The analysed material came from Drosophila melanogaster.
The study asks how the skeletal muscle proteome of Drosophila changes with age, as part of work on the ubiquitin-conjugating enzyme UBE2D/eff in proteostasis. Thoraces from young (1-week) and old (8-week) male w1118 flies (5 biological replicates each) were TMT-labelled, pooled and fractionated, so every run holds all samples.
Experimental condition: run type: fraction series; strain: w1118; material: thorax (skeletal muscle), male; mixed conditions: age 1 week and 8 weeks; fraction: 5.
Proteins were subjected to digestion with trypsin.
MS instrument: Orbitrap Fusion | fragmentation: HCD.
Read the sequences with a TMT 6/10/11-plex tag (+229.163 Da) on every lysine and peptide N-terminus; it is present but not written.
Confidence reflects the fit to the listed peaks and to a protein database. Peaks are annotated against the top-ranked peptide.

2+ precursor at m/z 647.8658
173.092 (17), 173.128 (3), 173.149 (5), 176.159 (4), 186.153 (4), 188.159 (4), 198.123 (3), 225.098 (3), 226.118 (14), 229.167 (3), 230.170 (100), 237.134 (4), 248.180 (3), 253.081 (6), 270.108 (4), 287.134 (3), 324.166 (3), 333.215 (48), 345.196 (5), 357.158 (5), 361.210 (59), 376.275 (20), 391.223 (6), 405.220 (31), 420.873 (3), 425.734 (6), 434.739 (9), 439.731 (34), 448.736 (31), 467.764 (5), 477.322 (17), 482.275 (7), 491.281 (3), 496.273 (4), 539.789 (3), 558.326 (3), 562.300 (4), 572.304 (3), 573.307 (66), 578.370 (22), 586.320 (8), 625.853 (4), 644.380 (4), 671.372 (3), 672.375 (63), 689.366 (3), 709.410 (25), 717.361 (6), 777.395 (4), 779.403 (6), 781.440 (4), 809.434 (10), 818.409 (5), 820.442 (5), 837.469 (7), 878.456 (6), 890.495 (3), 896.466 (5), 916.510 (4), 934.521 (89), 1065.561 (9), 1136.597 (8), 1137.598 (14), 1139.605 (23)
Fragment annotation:
- y_1, 376.275
- y_2, 477.322
- y_3, 578.370
- y_4, 709.410
- y_5, 837.469
- y_6, 934.521
- y_6++, 467.764
- b_1, 361.210
- b_3, 586.320
- b_4, 717.361
- b_5, 818.409
- y_5-NH3, 820.442
- y_6-H2O, 916.510
- a_1, 333.215
- a_3, 558.326
- a_4, 689.366
- internal-PQM, 357.158
- whole tag, 230.170
Best match: MPQMTTK, probability 99%
Mods: only the fixed ones; Molecular formula: C50[13C]8H101N11[15N]2O15S2; Monoisotopic mass: 1293.7191 Da; Mass error: -1.6 ppm; Measured neutral mass: 1293.717 Da